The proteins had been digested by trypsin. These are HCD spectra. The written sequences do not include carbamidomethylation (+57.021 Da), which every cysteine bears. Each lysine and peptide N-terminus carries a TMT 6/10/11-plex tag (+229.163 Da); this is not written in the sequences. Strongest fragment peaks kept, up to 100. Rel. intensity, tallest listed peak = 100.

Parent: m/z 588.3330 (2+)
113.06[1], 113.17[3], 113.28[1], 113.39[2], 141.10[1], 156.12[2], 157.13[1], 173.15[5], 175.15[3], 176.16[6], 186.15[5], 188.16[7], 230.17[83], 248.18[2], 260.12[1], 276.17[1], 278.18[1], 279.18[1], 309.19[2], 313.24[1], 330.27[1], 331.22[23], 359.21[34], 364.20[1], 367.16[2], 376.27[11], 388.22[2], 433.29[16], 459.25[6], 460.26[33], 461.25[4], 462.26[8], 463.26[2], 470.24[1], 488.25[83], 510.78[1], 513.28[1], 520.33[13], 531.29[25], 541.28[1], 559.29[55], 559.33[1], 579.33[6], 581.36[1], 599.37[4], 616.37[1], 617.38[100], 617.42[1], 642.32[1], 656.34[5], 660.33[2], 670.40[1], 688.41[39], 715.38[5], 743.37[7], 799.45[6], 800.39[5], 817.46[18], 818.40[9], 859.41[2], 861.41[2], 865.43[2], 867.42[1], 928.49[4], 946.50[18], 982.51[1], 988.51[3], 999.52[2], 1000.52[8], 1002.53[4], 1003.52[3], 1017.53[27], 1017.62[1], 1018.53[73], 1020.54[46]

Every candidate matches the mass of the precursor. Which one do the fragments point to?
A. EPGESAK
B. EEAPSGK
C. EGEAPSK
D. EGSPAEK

(B)
Matched b and y ions stand at 6 for A, 13 for B, 4 for C and 4 for D.

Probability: 99%
Annotation: y4 (617.38), b2 (488.25), whole tag (230.17), b3 (559.29), y5 (688.41), b1 (359.21), a2 (460.26), a3 (531.29), a1 (331.22), y6 (817.46), y2 (433.29), y3 (520.33), y1 (376.27), b5 (743.37), y6-H2O (799.45), p-H2O++ (579.33), b4 (656.34), a5 (715.38), b6 (800.39), y4-H2O (599.37), y4++ (309.19), y5-H2O (670.40), b3-H2O (541.28), b2-H2O (470.24)